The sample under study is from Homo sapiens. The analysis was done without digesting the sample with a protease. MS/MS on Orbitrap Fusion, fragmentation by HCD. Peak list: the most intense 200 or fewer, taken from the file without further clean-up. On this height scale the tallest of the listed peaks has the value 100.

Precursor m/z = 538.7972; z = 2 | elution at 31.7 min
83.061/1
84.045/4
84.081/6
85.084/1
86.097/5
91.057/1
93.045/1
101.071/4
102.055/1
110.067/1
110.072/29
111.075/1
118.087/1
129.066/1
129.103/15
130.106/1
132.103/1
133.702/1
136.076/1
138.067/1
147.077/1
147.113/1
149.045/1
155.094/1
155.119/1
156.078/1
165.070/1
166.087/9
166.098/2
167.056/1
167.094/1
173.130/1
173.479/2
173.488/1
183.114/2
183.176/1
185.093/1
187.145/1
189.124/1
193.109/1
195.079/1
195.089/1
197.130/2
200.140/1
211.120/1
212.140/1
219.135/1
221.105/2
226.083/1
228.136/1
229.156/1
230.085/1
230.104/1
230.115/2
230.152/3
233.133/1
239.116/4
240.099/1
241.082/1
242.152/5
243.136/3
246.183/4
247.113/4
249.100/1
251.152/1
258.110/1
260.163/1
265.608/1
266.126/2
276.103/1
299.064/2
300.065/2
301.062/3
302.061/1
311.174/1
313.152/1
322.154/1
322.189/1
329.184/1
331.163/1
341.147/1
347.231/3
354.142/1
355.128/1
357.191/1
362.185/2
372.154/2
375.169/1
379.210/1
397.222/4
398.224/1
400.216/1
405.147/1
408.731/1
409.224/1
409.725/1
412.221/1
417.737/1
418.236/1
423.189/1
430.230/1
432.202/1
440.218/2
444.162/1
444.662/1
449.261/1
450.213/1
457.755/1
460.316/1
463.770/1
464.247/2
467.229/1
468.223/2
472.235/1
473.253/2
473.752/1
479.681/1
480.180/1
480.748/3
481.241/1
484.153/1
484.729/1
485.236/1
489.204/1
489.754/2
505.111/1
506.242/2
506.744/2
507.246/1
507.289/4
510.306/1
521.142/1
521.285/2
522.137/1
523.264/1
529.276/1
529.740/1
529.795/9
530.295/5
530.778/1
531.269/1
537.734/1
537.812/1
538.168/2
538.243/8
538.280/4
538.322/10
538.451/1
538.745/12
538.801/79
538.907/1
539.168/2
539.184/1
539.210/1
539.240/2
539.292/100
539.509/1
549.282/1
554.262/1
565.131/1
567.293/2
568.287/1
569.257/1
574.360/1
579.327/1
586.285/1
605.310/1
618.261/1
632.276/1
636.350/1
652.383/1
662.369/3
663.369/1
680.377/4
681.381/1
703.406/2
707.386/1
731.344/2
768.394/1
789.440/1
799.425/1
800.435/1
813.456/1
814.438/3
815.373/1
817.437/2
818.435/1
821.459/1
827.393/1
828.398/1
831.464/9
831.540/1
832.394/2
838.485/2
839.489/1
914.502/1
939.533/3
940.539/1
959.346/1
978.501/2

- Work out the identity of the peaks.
  132.103,y1 +L
260.163,y2 +Q
397.222,y3 +H
510.306,y4 +I
838.485,y7 +TQV
939.533,y8 +T
239.116,b2 +HT
468.223,b4 +TQ
567.293,b5 +V
680.377,b6 +I
817.437,b7 +H
409.224,b7^2
473.253,b8^2 +Q
242.152,y2-H2O
243.136,y2-NH3
379.210,y3-H2O
821.459,y7-NH3
221.105,b2-H2O
322.154,b3-H2O
450.213,b4-H2O
549.282,b5-H2O
662.369,b6-H2O
799.425,b7-H2O
400.216,b7-H2O^2
464.247,b8-H2O^2
211.120,a2
652.383,a6
789.440,a7
529.795,p-H2O^2
538.801,p^2
311.174,int(TQV-H2O)
313.152,int(TTQ-H2O)
329.184,int(TQV)
331.163,int(TTQ)
430.230,int(TTQV)
84.045,imm Q-NH3
86.097,imm L/I
101.071,imm Q
110.072,imm H
111.075,imm H isotope
398.224,y3 isotope
409.725,b7^2 isotope
473.752,b8^2 isotope
530.295,p-H2O^2 isotope
663.369,b6-H2O isotope
681.381,b6 isotope
800.435,b7-H2O isotope
818.435,b7 isotope
839.489,y7 isotope
940.539,y8 isotope

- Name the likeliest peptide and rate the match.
  HTTQVIHQL
Reliability: very strong
Likely co-fragmented peptide: VM[Oxidation]QENITKV (2+, m/z 539.28): y1 118.087, y2 246.183, b2 247.113, y3 347.231, y4 460.316, y5 574.360, b5 618.261, y6 703.406, b6 731.344, y7 831.464, b7 832.394, y8 978.501